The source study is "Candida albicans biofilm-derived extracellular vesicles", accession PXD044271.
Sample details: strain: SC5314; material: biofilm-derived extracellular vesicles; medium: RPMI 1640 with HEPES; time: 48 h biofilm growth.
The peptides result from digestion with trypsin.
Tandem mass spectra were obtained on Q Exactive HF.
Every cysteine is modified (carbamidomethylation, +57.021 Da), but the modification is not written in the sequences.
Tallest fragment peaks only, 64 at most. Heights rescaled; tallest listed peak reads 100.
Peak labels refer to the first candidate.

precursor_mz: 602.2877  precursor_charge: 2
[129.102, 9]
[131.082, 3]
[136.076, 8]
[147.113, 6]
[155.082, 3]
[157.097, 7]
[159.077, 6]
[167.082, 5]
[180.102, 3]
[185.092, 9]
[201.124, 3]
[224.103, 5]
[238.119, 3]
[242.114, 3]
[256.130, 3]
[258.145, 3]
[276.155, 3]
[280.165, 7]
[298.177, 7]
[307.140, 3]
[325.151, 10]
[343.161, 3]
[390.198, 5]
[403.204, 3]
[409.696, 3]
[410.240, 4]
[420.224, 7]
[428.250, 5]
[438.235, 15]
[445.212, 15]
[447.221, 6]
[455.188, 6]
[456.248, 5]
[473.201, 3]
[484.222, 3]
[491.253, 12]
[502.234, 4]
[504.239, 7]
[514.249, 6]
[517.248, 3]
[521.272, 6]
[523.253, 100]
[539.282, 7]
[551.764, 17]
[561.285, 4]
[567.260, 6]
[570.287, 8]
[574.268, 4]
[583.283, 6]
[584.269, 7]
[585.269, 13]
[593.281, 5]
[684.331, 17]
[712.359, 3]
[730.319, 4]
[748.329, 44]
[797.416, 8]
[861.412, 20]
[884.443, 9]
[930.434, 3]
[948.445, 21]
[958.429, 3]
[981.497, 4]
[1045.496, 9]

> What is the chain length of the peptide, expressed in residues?
Residues: 12.

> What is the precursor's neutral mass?
The neutral mass is 1202.561 Da, from (m/z − 1.00728) × 2.

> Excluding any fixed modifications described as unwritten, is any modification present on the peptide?
Yes. Mods: oxidation on M6.

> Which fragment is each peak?
147.113 [y1 +K] | 276.155 [y2 +E] | 390.198 [y3 +N] | 447.221 [y4 +G] | 504.239 [y5 +G] | 748.329 [y7 +M[+15.9949]P] | 861.412 [y8 +L] | 948.445 [y9 +S] | 1045.496 [y10 +P] | 523.253 [y10^2+] | 551.764 [y11^2+ +G] | 159.077 [b2 +TG] | 256.130 [b3 +P] | 343.161 [b4 +S] | 456.248 [b5 +L] | 129.102 [y1-H2O] | 258.145 [y2-H2O] | 583.283 [y6-H2O] | 584.269 [y6-NH3] | 684.331 [y7-CH4SO] | 730.319 [y7-H2O] | 797.416 [y8-CH4SO] | 884.443 [y9-CH4SO] | 930.434 [y9-H2O] | 981.497 [y10-CH4SO] | 491.253 [y10-CH4SO^2+] | 514.249 [y10-H2O^2+] | 238.119 [b3-H2O] | 325.151 [b4-H2O] | 438.235 [b5-H2O] | 539.282 [b6-CH4SO] | 585.269 [b6-H2O] | 131.082 [a2] | 428.250 [a5] | 570.287 [prec-CH4SO^2+] | 593.281 [prec-H2O^2+] | 155.082 [internal GP] | 157.097 [internal PS-CO] | 167.082 [internal PS-H2O] | 185.092 [internal PS] | 201.124 [internal SL] | 224.103 [internal GPS-H2O] | 242.114 [internal GPS] | 280.165 [internal PSL-H2O] | 298.177 [internal PSL] | 445.212 [internal PSLM[+15.9949]] | 455.188 [internal PGGNE]

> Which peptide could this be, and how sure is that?
1) TGPSLM[+15.9949]PGGNEK (confidence 0.99)

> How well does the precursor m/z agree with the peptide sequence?
Theoretical m/z = 602.2873, thus error = +0.6 ppm.

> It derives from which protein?
6-phosphogluconate dehydrogenase, decarboxylating (DOR14, O13287), residues 162 to 173 (not unique: other genes encoding it, 1).

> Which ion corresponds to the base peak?
The peak at m/z 523.253 belongs to y10^2+, i.e. the last 10 residues (PSLMPGGNEK), charge 2+.

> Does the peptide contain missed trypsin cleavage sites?
Zero.